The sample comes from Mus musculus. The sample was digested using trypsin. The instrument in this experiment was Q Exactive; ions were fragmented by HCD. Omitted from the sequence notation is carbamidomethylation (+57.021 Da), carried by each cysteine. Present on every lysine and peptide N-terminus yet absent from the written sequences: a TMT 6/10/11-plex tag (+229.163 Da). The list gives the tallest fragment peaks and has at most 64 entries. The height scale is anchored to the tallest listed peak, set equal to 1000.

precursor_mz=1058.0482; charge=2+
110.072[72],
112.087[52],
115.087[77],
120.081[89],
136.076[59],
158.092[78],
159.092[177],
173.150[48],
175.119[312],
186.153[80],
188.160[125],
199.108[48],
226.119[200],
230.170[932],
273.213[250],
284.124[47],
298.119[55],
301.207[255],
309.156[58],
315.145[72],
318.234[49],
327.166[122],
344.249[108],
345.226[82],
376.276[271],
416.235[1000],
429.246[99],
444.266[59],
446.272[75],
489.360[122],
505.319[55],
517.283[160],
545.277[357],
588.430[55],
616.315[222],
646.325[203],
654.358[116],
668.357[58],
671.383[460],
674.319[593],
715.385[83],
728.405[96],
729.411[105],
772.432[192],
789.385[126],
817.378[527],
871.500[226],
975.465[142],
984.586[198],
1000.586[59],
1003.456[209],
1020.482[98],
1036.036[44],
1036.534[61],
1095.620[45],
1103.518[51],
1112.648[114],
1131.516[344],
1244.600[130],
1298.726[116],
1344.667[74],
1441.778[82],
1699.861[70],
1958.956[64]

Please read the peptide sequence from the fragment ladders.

Given a precursor m/z of 1058.0482 and a charge of 2+, the neutral mass equals 2114.082 Da.

Beginning at water plus a proton (19.018), read the y ions from the C-terminus:
y1 175.119: +156.101 = R
y3 345.226: +170.107 = maybe A + V, or G + L/I; order not shown
y4 446.272: +101.046 = T
y6 671.383: +225.111 = maybe P + Q; order not shown
y7 772.432: +101.049 = T
y8 871.500: +99.068 = V
y9 984.586: +113.086 = L/I
y10 1112.648: +128.062 = Q
y11 1298.726: +186.078 = W
y12 1441.778: +143.052 = E(+14.02)
y14 1699.861: +258.083 = a gap consistent with E + E
Going from the last y ion to the whole peptide (MH+): 415.23 = maybe W, or A + D, or E + G, after taking off the terminal +229.16; order not shown

b ladder from the N-terminus, baseline proton = 1.007:
b1 301.207: +300.200 = A with the terminal +229.16
b2 416.235: +115.028 = D
b3 545.277: +129.042 = E
b4 674.319: +129.042 = E
b5 817.378: +143.059 = E(+14.02)
b6 1003.456: +186.078 = W
b7 1131.516: +128.060 = Q
b8 1244.600: +113.084 = L/I

These singly charged ions give only part of the sequence: ADEEE[Methyl]WQLVT[225.111]T[170.107]R. Each L may be isoleucine.

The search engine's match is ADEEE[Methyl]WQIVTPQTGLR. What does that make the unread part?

The gap of 225.111 is PQ, calculated 225.111.
The gap of 170.107 is GL, calculated 170.106.
The peptide's calculated mass is 2114.085 Da.

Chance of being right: 0.90
Peak annotations: 175.119 [y1 +R], 345.226 [y3 +GL], 446.272 [y4 +T], 671.383 [y6 +PQ], 772.432 [y7 +T], 871.500 [y8 +V], 984.586 [y9 +I], 1112.648 [y10 +Q], 1298.726 [y11 +W], 1441.778 [y12 +E[Methyl]], 1699.861 [y14 +EE], 301.207 [b1 +A], 416.235 [b2 +D], 545.277 [b3 +E], 674.319 [b4 +E], 817.378 [b5 +E[Methyl]], 1003.456 [b6 +W], 1131.516 [b7 +Q], 1244.600 [b8 +I], 158.092 [y1-NH3], 429.246 [y4-NH3], 654.358 [y6-NH3], 1095.620 [y10-NH3], 273.213 [a1], 517.283 [a3], 646.325 [a4], 789.385 [a5], 975.465 [a6], 1103.518 [a7], 199.108 [int TP], 226.119 [int PQ], 309.156 [int TPQ-H2O], 315.145 [int WQ], 327.166 [int TPQ], 112.087 [imm R-NH3], 159.092 [imm W], 230.170 [whole tag]